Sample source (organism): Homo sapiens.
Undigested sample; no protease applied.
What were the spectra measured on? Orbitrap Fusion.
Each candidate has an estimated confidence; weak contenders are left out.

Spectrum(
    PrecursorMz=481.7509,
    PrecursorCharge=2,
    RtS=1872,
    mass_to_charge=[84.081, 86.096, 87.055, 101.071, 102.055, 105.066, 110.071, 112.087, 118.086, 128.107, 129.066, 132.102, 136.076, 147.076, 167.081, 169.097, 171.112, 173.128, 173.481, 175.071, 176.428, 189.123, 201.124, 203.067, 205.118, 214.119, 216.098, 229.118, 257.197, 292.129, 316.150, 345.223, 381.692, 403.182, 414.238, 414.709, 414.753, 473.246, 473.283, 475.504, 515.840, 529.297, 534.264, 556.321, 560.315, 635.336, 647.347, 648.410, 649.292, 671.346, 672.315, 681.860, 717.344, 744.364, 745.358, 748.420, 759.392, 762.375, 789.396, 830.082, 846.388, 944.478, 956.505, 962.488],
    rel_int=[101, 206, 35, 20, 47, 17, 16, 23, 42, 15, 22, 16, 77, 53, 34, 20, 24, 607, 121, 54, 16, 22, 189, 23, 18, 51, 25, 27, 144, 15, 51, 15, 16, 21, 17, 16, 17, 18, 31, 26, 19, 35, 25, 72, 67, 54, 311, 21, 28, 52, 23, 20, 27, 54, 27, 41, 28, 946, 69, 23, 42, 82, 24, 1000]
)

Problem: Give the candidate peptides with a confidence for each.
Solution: SLDSSQRGL
Conf.: 99%
Runners-up: none found

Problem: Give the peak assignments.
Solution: imm. L/I 86.096, imm. Q 101.071, imm. R-NH3 112.087, y1 132.102, internal-SS-CO 147.076, y2-H2O 171.112, a2 173.128, internal-SS 175.071, y2 189.123, b2 201.124, internal-DS 203.067, internal-SQ 216.098, internal-LD 229.118, b3 316.150, y3 345.223, y7++ 381.692, b4 403.182, y4 473.283, y5 560.315, y6 647.347, y7-H2O 744.364, y7 762.375, precursor 962.488

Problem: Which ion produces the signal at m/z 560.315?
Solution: The peak at m/z 560.315 is y5: the last 5 residues (SQRGL), charge 1+.

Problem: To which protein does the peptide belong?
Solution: Zinc finger protein 30 (ZNF30, P17039), residues 30 to 38.